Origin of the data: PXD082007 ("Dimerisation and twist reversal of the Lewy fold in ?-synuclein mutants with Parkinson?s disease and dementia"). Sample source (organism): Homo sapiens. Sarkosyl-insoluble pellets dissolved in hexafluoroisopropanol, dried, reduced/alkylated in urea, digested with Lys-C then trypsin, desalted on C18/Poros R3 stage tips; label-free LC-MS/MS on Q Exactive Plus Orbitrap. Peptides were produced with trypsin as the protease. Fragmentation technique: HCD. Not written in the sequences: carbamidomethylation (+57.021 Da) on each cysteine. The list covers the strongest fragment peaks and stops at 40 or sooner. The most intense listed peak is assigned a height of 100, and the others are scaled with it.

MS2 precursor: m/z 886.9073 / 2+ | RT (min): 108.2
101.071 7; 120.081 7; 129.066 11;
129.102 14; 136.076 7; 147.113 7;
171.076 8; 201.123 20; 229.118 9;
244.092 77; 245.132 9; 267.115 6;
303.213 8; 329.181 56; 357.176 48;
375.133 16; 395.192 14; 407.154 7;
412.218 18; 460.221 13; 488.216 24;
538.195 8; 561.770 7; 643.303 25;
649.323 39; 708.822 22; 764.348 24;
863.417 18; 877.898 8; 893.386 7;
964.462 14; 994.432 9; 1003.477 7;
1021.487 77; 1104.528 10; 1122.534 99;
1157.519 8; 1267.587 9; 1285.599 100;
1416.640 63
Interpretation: GADIMYTGTVDCWRK
How sure: 0.99
Also possible: none in contention
Modifications: only the fixed ones
Elemental formula: C76H117N21O24S2
Theoretical neutral mass: 1771.8022 Da
Neutral mass: 1771.800 Da
Stretches of unproven order: G1-A2, C12-W13
Fragment assignments: 147.11 (y1), 303.21 (y2), 649.32 (y4), 764.35 (y5), 863.42 (y6), 964.46 (y7), 1021.49 (y8), 1122.53 (y9), 561.77 (y9 2+), 1285.60 (y10), 643.30 (y10 2+), 1416.64 (y11), 708.82 (y11 2+), 129.07 (b2), 244.09 (b3), 357.18 (b4), 488.22 (b5), 129.10 (y1-H2O), 1003.48 (y8-H2O), 1104.53 (y9-H2O), 1267.59 (y10-H2O), 101.07 (a2), 329.18 (a4), 460.22 (a5), 877.90 (precursor-H2O 2+), 201.12 (internal TV), 229.12 (internal DI), 245.13 (internal IM), 375.13 (internal VDC), 136.08 (Imm-Y)